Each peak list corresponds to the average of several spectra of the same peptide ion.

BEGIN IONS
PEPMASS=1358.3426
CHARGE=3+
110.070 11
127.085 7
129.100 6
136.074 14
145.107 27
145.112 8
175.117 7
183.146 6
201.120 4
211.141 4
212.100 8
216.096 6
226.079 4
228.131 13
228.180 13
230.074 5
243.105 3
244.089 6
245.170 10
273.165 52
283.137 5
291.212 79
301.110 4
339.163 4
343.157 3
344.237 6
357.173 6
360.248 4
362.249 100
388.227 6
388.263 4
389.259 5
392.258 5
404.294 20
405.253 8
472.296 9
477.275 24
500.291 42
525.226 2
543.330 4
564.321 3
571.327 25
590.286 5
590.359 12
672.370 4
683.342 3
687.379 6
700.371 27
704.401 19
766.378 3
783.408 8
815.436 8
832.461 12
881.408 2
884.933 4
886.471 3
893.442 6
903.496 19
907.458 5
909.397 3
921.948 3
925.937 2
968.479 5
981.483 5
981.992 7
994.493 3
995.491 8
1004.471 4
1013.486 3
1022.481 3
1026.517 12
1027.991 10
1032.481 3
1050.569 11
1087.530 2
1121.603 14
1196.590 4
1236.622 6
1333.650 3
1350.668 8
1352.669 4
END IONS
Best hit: [iTRAQ4plex]-QVQAEM[Oxidation]GQIDSDK[iTRAQ4plex]DGFISLNELNDAFAQNLDAK[iTRAQ4plex] - very strong, 99%
Elemental formula: C166[13C]9H278N45[15N]3O61S
Protein: Endoplasmic reticulum-resident calcium binding protein (ERC, Q8IIR7)
Protein's organism: Plasmodium falciparum
Order taken from the database: V2-Q3, M6-Q8, I9-L22
Ions assigned: intact tag (145.107), int(IS) (201.120), int(NE-CO) (216.096), int(NE-H2O) (226.079), int(VQ) (228.131), int(ND) (230.074), int(QN) (243.105), int(NE) (244.089), a1 (245.170), b1 (273.165), y1 (291.212), int(NDA) (301.110), int(LND) (343.157), a2 (344.237), int(QID) (357.173), y2 (362.249), int(DK[iTRAQ4plex]) (388.227), a3 (472.296), y3 (477.275), b3 (500.291), a4 (543.330), b4 (571.327), int(DSDK[iTRAQ4plex]) (590.286), y4 (590.359), a5 (672.370), b5-NH3 (683.342), y5-NH3 (687.379), b5 (700.371), y5 (704.401), b6-CH4SO (783.408), y6-NH3 (815.436), y6 (832.461), y7-NH3 (886.471), y7 (903.496), b8-CH4SO (968.479), b8 (1032.481), y8 (1050.569), y9 (1121.603), b10-CH4SO (1196.590), y10 (1236.622), y11-NH3 (1333.650), y11 (1350.668), prec-NH3+++ (1352.669)

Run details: The sample derives from Plasmodium falciparum. The technique used to fragment the peptides was HCD.